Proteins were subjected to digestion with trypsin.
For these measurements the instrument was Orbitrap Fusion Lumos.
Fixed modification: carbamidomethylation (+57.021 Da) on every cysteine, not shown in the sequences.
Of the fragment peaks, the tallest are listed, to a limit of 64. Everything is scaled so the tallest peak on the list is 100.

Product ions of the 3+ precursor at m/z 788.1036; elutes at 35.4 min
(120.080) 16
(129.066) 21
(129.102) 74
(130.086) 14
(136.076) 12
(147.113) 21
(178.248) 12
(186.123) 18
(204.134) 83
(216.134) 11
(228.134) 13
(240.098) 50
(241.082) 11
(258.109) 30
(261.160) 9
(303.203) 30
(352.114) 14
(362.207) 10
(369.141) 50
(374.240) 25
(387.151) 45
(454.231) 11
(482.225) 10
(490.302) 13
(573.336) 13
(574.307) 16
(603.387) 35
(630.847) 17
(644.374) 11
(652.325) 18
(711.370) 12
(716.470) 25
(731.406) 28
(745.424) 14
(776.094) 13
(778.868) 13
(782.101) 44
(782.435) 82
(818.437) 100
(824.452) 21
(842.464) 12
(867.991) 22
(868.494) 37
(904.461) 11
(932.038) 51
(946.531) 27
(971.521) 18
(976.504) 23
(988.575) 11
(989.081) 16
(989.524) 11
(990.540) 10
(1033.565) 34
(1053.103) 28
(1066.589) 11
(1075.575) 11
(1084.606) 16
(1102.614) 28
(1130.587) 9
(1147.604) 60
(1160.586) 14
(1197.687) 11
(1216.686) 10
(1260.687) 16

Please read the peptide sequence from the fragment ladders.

The 3+ precursor ion, m/z 788.1036, has neutral mass 2361.289 Da.

From the C-terminus, the y series, with water plus one proton (19.018) as its origin:
y1 147.113: +128.095 = K
y2 204.134: +57.021 = G
y3 303.203: +99.069 = V
y4 374.240: +71.037 = A
y6 573.336: +199.096 = a gap, perhaps A + Q
y7 644.374: +71.038 = A
y8 731.406: +87.032 = S
y9 818.437: +87.031 = S
y10 946.531: +128.094 = K
y11 1033.565: +87.034 = S
y12 1147.604: +114.039 = N
y13 1260.687: +113.083 = L/I
Mass difference, last y ion to MH+: 1101.61 = a gap that this step does not resolve

b series read N-terminus first; origin at a proton (1.007):
b2 258.109: +257.102 = a gap, perhaps A + W, or C(+57.02) + P, or E + Q
b3 387.151: +129.042 = E
b(n) 842.464: +455.313 = a gap that this step does not resolve
b(n) 989.524: +147.060 = F
b(n) 1102.614: +113.090 = L/I

Partial sequence: <gap 257.102>E<gap 455.313>FLLNSKSSA<gap 199.096>AVGK. L = Leu or Ile.

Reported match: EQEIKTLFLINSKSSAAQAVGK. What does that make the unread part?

EQ weighs 257.101, for the gap of 257.102.
IKTL weighs 455.311, for the gap of 455.313.
AQ weighs 199.096, for the gap of 199.096.
Whole peptide: calculated 2361.290 Da, measured 2361.289.

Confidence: 99%
Interpreted peaks: y1+ +K 147.113, y2+ +G 204.134, y3+ +V 303.203, y4+ +A 374.240, y6+ +AQ 573.336, y7+ +A 644.374, y8+ +S 731.406, y9+ +S 818.437, y10+ +K 946.531, y11+ +S 1033.565, y12+ +N 1147.604, y12++ 574.307, y13+ +I 1260.687, y13++ 630.847, y17++ 867.991, y18++ +K 932.038, y19++ +I 988.575, y20++ +E 1053.103, b2+ +EQ 258.109, b3+ +E 387.151, b7+ 842.464, b8+ +F 989.524, b9+ +L 1102.614, y1-H2O+ 129.102, y1-NH3+ 130.086, y2-H2O+ 186.123, y12-NH3+ 1130.587, b2-H2O+ 240.098, b2-NH3+ 241.082, b3-H2O+ 369.141, b4-H2O+ 482.225, b6-H2O+ 711.370, b7-H2O+ 824.452, b8-H2O+ 971.521, b9-H2O+ 1084.606, b10-H2O+ 1197.687, parent-H2O+++ 782.101, parent-NH3+++ 782.435, int SK 216.134, int IN 228.134, int LF 261.160, int TLF 362.207, int KTLF 490.302, F immonium 120.080, y17++ M+1 868.494, y19++ M+1 989.081